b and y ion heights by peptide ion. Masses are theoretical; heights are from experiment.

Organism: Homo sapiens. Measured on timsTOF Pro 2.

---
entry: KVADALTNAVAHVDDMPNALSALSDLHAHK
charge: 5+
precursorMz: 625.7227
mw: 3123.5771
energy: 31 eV
mz: [284.172,355.209,404.209,442.745,460.751,485.272,492.268,492.280,496.270,539.786,598.356,605.352,720.379,760.889,807.411,813.446,826.409,920.495,983.552,991.532,1054.589,1078.564,1191.648]
rel_int: [0.34,0.21,0.36,0.60,0.67,0.41,0.61,0.41,0.21,0.48,0.46,0.53,0.73,1.00,0.46,0.24,0.83,0.30,0.65,0.33,0.08,0.21,0.50]
assignment: ["y2","y3","y7 2+","b9 2+","y8 2+","b5","y4","b10 2+","y9 2+","y10 2+","b6","y5","y6","b15 2+","y7","b8","b16 2+","y8","b10","y9","b11","y10","y11"]

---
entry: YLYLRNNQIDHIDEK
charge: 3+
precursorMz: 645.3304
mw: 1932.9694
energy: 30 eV
mz: [276.155,277.155,321.166,378.680,391.182,412.227,440.218,469.248,504.266,533.277,556.273,589.819,641.325,647.333,691.345,715.862,747.887,756.352,772.404,823.446,829.418,829.918,869.436,885.960,894.439,937.489,997.495,1065.548,1178.632,1293.659]
rel_int: [0.15,0.14,0.14,0.15,0.11,0.14,0.22,0.06,0.07,0.13,0.14,0.11,0.08,0.11,0.08,0.22,0.22,0.34,0.10,0.02,1.00,0.71,0.19,0.44,0.09,0.15,0.06,0.07,0.05,0.10]
assignment: ["y2","b2","y5 2+","y6 2+","y3","b6 2+","b3","b7 2+","y4","b8 2+","y9 2+","b9 2+","y5","b10 2+","y11 2+","b11 2+","y12 2+","y6","b12 2+","b6","y13 2+","b13 2+","y7","y14 2+","b14 2+","b7","y8","b8","b9","b10"]

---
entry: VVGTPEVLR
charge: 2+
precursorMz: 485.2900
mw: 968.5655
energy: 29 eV
mz: [256.166,288.203,387.271,516.314,613.367,714.414,771.436,870.504]
rel_int: [0.27,0.17,0.53,0.48,0.58,0.34,1.00,0.58]
assignment: ["b3","y2","y3","y4","y5","y6","y7","y8"]

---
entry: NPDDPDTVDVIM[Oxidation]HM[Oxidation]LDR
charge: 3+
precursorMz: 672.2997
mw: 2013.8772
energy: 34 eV
mz: [290.146,344.166,403.230,442.157,474.225,523.760,539.210,550.265,581.273,630.807,654.237,681.331,687.324,738.845,755.284,787.371,834.360,844.885,854.353,902.398,947.444,969.380,1046.512,1068.448,1161.539,1181.532,1260.608,1361.655,1573.735]
rel_int: [0.29,0.84,0.32,0.32,0.53,0.49,0.33,0.51,1.00,0.23,0.35,0.33,0.16,0.05,0.13,0.47,0.57,0.40,0.16,0.44,0.28,0.33,0.18,0.43,0.12,0.17,0.21,0.05,0.10]
assignment: ["y2","y5 2+","y3","b4","y7 2+","y8 2+","b5","y4","y9 2+","y10 2+","b6","y11 2+","y5","y12 2+","b7","y13 2+","y6","y14 2+","b8","y15 2+","y7","b9","y8","b10","y9","b11","y10","y11","y13"]